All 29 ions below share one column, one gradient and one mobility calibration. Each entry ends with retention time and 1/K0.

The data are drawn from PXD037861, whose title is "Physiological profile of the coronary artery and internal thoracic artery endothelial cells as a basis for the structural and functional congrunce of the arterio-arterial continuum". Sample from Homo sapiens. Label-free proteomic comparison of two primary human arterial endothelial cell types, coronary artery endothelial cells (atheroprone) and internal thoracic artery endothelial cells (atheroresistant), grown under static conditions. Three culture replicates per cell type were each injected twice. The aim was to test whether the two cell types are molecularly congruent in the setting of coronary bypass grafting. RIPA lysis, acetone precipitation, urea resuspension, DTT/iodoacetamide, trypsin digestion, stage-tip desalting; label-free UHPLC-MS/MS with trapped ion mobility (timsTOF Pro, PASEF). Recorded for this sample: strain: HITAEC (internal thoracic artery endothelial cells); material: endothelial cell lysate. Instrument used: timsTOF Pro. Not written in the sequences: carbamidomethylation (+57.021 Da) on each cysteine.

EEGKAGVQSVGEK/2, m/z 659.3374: 9.0 min, 1/K0 0.997
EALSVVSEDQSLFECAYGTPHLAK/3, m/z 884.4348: 33.1 min, 1/K0 1.115
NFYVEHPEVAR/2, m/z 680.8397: 16.1 min, 1/K0 0.995
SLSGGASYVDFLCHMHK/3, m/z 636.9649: 28.9 min, 1/K0 0.904
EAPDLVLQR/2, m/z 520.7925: 18.4 min, 1/K0 0.871
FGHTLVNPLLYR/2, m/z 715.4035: 26.9 min, 1/K0 1.031
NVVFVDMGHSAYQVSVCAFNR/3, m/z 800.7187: 33.0 min, 1/K0 1.059
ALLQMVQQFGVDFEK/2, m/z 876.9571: 42.2 min, 1/K0 1.130
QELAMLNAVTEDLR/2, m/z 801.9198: 30.2 min, 1/K0 1.160
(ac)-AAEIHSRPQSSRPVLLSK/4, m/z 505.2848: 15.9 min, 1/K0 0.858
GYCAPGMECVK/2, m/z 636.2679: 15.6 min, 1/K0 0.932
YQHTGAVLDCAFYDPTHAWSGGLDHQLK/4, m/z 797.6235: 29.9 min, 1/K0 1.038
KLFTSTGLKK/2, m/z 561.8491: 10.3 min, 1/K0 0.910
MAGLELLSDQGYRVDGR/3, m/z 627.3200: 46.8 min, 1/K0 0.886
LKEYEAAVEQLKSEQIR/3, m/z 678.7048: 23.0 min, 1/K0 0.965
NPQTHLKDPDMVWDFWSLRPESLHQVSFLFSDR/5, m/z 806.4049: 42.5 min, 1/K0 1.005
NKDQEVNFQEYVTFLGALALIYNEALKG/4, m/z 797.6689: 47.4 min, 1/K0 1.018
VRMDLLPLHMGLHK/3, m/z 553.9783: 26.7 min, 1/K0 0.865
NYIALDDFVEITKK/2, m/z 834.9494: 33.0 min, 1/K0 1.144
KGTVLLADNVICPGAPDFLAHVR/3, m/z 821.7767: 33.5 min, 1/K0 1.082
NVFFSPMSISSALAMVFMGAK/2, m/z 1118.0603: 47.6 min, 1/K0 1.264
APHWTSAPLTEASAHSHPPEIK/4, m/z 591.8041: 19.5 min, 1/K0 0.917
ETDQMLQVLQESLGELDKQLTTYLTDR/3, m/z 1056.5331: 47.4 min, 1/K0 1.104
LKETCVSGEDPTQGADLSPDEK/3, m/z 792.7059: 15.8 min, 1/K0 0.953
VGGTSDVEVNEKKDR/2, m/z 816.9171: 7.6 min, 1/K0 1.104
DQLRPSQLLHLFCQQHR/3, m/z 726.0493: 30.8 min, 1/K0 0.976
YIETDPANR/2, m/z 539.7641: 10.1 min, 1/K0 0.880
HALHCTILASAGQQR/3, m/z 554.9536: 12.3 min, 1/K0 0.881
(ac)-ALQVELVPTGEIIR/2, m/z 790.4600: 39.6 min, 1/K0 1.073